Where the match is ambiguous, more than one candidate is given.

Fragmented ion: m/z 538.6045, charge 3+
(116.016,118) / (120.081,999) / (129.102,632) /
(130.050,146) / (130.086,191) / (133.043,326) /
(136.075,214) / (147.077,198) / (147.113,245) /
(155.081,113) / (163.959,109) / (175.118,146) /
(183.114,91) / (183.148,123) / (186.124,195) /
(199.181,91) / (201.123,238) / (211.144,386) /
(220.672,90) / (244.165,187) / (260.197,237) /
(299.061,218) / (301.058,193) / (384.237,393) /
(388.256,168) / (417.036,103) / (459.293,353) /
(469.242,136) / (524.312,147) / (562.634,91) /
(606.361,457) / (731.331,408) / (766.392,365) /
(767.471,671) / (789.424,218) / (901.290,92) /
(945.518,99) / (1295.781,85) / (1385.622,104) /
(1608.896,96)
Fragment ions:
147.113: y1 +K
260.197: y2 +L
388.256: y3 +Q
459.293: y4 +A
606.361: y5 +F
766.392: y6 +C(cam)
129.102: y1-H2O
130.086: y1-NH3
469.242: b5-H2O
731.331: b7-H2O
120.081: imm(F)
133.043: imm(C(cam))
Best candidate: EAGKTFDVC(cam)FAQLK
ID confidence: 0.90
Mods: carbamidomethylation on C9
Calculated mass: 1612.7919 Da
Share of listed intensity explained: 48%
Cleavages seen: 6 of 13
Taxon: Arabidopsis thaliana
Order not fixed by the main ion series: E1-V8

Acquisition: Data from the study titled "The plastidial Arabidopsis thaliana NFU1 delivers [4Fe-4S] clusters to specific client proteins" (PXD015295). The sample comes from Arabidopsis thaliana. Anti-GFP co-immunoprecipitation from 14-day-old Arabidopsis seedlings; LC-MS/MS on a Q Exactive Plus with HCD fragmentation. Recorded for this sample: material: seedlings; time: 14 days; extract: anti-GFP co-immunoprecipitate. Digest: trypsin. The software merged each recognised isotope cluster into one peak at charge 1.